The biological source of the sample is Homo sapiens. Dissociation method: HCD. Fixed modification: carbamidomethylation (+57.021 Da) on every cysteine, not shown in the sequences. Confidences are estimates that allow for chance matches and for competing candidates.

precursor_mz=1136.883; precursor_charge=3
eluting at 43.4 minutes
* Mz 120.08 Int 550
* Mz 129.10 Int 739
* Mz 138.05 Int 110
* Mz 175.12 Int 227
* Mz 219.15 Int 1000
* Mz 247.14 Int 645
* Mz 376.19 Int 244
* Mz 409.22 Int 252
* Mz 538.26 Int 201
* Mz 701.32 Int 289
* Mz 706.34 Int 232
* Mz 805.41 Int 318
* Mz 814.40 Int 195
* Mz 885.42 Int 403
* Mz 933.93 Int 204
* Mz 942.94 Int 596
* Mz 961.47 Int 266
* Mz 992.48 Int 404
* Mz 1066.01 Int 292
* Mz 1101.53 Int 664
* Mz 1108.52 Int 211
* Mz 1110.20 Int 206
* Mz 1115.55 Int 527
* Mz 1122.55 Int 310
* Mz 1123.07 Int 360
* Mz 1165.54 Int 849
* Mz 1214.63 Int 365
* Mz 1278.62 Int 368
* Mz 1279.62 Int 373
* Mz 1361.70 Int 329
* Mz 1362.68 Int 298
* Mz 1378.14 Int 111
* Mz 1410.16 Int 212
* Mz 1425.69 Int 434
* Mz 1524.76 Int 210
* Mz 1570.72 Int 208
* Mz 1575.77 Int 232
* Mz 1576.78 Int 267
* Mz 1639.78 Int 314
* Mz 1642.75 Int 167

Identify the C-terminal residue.
R, arginine.

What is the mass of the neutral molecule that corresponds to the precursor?
3407.627 Da, i.e. (m/z − 1.00728) × 3.

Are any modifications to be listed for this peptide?
Yes, it bears oxidation on M21.

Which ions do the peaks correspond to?
F immonium at 120.08, y1 at 175.12, a2 at 219.15, b2 at 247.14, b3 at 376.19, y3 at 409.22, y4 at 538.26, y5 at 701.32, b6 at 706.34, b7 at 805.41, y6 at 814.40, b15 2+ at 885.42, b16-H2O 2+ at 933.93, b16 2+ at 942.94, y7 at 961.47, b17 2+ at 992.48, b18 2+ at 1066.01, y18 2+ at 1101.53, y8 at 1108.52, p-CH4SO 3+ at 1115.55, b19 2+ at 1122.55, y9 at 1165.54, y10 at 1278.62, y10 isotope at 1279.62, y11 at 1425.69, y12 at 1524.76, b13 at 1570.72, y13 at 1639.78

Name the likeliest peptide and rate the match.
FVESKDVCKNYAEAKDVFLGM[Oxidation]FLYEYAR - 99%

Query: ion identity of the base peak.
m/z 219.15: a2, the first 2 residues (FV), charge 1+, minus CO.

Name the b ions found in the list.
b2, b3, b6, b7, b13, b15, b16, b17, b18 and b19.

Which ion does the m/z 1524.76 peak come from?
The annotation at m/z 1524.76 is y12, which stands for the last 12 residues (VFLGMFLYEYAR), charge 1+.

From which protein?
Albumin (ALB, P02768), residues 333 to 360.